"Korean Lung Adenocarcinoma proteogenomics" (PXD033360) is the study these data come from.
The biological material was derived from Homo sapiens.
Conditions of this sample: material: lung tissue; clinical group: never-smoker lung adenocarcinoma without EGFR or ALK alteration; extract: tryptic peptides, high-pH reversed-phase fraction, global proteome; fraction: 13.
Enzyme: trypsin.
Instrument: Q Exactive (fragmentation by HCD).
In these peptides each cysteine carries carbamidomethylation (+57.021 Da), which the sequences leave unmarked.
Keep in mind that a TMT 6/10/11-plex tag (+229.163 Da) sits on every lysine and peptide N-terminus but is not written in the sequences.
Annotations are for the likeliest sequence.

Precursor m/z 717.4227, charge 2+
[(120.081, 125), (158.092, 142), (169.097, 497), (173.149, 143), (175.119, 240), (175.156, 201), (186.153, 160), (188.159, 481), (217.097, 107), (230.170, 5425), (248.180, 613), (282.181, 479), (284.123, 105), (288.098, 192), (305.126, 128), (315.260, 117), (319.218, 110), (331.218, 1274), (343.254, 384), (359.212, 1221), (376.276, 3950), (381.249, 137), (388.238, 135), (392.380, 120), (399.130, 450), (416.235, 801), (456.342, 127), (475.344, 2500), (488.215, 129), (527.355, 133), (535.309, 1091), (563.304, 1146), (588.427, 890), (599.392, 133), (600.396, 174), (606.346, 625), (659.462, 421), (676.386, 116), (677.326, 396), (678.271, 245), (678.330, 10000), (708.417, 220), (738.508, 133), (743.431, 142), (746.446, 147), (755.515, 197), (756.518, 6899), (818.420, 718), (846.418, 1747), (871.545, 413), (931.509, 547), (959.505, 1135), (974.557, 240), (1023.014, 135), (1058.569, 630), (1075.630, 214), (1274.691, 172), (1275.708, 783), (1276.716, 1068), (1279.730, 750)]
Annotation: 120.081 [immonium F]; 169.097 [int PA]; 230.170 [intact tag]; 282.181 [int PAI]; 284.123 [int DPA]; 331.218 [a1+]; 359.212 [b1+]; 376.276 [y1+]; 381.249 [int PAIV]; 388.238 [a2+]; 416.235 [b2+]; 475.344 [y2+]; 535.309 [a3+]; 563.304 [b3+]; 588.427 [y3+]; 659.462 [y4+]; 678.330 [b4+]; 708.417 [p-H2O++]; 756.518 [y5+]; 818.420 [a6+]; 846.418 [b6+]; 871.545 [y6+]; 931.509 [a7+]; 959.505 [b7+]; 1058.569 [b8+]; 1075.630 [y8+]
Candidate: EGFDPAIVK
Reliability: very high, 99%
Modifications: only the fixed ones
Formula: C61[13C]8H110N12[15N]2O18
Source protein: Long-chain fatty acid transport protein 4 (SLC27A4, Q6P1M0)
Location: 604-612
Precursor neutral mass: 1432.831 Da
Stretches of unproven order: none